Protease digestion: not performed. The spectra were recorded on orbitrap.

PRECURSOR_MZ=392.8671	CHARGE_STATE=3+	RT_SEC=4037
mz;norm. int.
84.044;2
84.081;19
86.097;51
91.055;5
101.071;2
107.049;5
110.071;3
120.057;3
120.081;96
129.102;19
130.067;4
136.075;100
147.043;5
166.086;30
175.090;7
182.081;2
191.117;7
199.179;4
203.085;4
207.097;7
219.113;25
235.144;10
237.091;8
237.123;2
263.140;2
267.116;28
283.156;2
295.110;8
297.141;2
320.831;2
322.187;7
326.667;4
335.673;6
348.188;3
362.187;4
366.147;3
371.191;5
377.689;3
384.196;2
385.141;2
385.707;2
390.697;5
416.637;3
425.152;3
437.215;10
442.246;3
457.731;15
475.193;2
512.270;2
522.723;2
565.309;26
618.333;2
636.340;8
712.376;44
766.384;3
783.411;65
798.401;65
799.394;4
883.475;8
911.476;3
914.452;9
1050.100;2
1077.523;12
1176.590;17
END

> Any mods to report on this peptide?
The answer is no.

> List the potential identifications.
1. VYMAFKDRF - 99%

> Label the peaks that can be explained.
166.086: y1
322.187: y2
437.215: y3
219.113: y3^2
565.309: y4
283.156: y4^2
712.376: y5
783.411: y6
914.452: y7
457.731: y7^2
1077.523: y8
263.140: b2
766.384: y6-NH3
362.187: b6-NH3^2
235.144: a2
1176.590: prec
175.090: internal MA-CO
203.085: internal MA
267.116: internal YM-CO
295.110: internal YM
366.147: internal YMA
84.081: immonium K-NH3
120.081: immonium F
136.075: immonium Y

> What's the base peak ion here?
It is immonium Y at m/z 136.075: the immonium ion of tyrosine.